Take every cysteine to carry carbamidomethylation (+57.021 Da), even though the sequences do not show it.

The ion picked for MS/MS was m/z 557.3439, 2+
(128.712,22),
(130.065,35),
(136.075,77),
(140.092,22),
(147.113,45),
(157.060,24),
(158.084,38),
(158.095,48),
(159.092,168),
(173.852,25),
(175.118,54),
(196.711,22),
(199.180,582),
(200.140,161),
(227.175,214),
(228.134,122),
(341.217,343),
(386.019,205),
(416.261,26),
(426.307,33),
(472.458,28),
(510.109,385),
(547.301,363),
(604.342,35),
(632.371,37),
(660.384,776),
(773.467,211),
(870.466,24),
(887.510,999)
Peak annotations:
* 175.12 = y1+ +R
* 416.26 = y3+ +QL
* 547.30 = y4+ +M
* 660.38 = y5+ +L
* 773.47 = y6+ +I
* 887.51 = y7+ +N
* 227.18 = b2+ +LL
* 341.22 = b3+ +N
* 199.18 = a2+
* 200.14 = internal-LN-CO
* 228.13 = internal-LN
Match: LLNILMQLR (confident)
Molecular formula: C50H92N14O12S
Error: -0.7 ppm
Bonds covered: 6 of 8
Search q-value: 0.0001
Residues the ladder does not order: Q7-L8

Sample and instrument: The analysed material came from Homo sapiens. Proteins were digested with trypsin. Instrument of acquisition: Q Exactive. Charge deconvolution was applied to those fragments whose charge was readable.